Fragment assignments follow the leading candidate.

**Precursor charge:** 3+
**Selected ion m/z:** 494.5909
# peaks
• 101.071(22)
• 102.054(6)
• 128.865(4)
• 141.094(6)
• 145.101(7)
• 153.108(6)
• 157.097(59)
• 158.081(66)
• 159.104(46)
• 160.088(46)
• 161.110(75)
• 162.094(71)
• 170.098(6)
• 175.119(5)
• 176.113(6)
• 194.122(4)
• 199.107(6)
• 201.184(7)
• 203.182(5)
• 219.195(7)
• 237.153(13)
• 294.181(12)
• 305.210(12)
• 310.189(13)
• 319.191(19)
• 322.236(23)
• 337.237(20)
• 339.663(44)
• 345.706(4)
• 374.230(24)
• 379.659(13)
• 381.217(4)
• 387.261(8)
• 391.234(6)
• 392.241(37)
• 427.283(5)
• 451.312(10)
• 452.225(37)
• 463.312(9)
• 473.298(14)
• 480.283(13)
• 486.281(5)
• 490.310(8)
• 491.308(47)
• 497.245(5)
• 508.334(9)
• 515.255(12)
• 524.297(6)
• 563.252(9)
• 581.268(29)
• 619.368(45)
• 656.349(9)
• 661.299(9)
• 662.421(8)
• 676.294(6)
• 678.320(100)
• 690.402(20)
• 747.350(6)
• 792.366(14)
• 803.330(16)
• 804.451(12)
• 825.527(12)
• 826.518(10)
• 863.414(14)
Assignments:
452.225 → y(4)
581.268 → y(5) +E
678.320 → y(6) +P
339.663 → y(6)^2
792.366 → y(7) +N
863.414 → y(8) +A
392.241 → b(1) +[iTRAQ8plex]-S
491.308 → b(2) +V
619.368 → b(3) +Q
690.402 → b(4) +A
804.451 → b(5) +N
563.252 → y(5)-H2O
661.299 → y(6)-NH3
473.298 → b(2)-H2O
463.312 → a(2)
497.245 → int(PEGGR)
101.071 → immonium Q
102.054 → immonium E
305.210 → cleaved tag
Assignment: [iTRAQ8plex]-SVQANPEGGRY
Confidence: 99%
Not ruled out: nothing close
PTMs: an iTRAQ 8-plex tag on the N-terminus | Error: -4.6 ppm | Share of listed intensity explained: 40% | Species: Phaeodactylum tricornutum | Neutral mass: 1480.751 Da | Residues whose order the peaks leave open: G8-Y11

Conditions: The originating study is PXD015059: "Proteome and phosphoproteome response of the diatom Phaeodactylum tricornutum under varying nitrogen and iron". The sample was prepared from Phaeodactylum tricornutum. Sample conditions: material: cells. Proteolysis: trypsin. Source instrument: LTQ Orbitrap Velos.